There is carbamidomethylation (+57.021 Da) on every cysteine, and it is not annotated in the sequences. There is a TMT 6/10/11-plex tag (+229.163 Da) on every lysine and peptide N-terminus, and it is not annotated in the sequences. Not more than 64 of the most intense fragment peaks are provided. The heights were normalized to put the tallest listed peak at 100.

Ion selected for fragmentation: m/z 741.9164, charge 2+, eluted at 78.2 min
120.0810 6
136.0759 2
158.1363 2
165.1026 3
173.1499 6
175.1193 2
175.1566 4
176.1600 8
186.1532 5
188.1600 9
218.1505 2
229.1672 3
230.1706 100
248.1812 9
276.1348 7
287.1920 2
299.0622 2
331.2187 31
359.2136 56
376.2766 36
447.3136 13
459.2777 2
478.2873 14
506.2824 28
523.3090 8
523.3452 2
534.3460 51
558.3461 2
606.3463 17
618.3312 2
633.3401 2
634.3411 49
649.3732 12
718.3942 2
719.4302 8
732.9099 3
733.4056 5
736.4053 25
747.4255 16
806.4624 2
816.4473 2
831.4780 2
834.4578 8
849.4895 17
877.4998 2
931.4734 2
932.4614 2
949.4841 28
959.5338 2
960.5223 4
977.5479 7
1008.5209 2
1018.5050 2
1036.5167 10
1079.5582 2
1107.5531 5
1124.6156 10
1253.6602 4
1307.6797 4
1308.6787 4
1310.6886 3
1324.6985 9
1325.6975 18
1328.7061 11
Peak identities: y1 (376.28) | y2 (447.31) | y3 (534.35) | y4 (649.37) | y5 (736.41) | y6 (849.49) | y7 (977.55) | y8 (1124.62) | b1 (359.21) | b2 (506.28) | b3 (634.34) | b4 (747.43) | b5 (834.46) | b6 (949.48) | b7 (1036.52) | b8 (1107.55) | y5-H2O (718.39) | y6-H2O (831.48) | y7-H2O (959.53) | y7-NH3 (960.52) | b5-H2O (816.45) | b6-H2O (931.47) | b6-NH3 (932.46) | b7-H2O (1018.51) | a1 (331.22) | a2 (478.29) | a3 (606.35) | a4 (719.43) | a5 (806.46) | a7 (1008.52) | a8 (1079.56) | prec-H2O++ (732.91) | prec-NH3++ (733.41) | internal FQ (276.13) | imm(F) (120.08) | intact tag (230.17)
Rank 1: EFQLSDSAK (confidence 99%)
Molecular formula: C60[13C]8H109N13[15N]2O21; Calculated monoisotopic mass: 1481.8132 Da; Precursor mass error: +3.4 ppm; Intensity explained: 82%; Cleavages seen: 8 of 8; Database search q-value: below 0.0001; Protein match: Guanine nucleotide-binding protein subunit alpha-11 (Gna11, P21278); Location: 150-158; Observed mass: 1481.818 Da; Stretches of unproven order: none

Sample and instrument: The sample derives from Mus musculus. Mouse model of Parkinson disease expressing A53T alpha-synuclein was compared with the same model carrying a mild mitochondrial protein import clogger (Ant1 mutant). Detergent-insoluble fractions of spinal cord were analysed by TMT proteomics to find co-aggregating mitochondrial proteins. The sample: material: spinal cord, Triton X-100 insoluble fraction; extract: 0.5% Triton X-100 insoluble fraction. The digestion used trypsin. Source instrument: Orbitrap Fusion Lumos.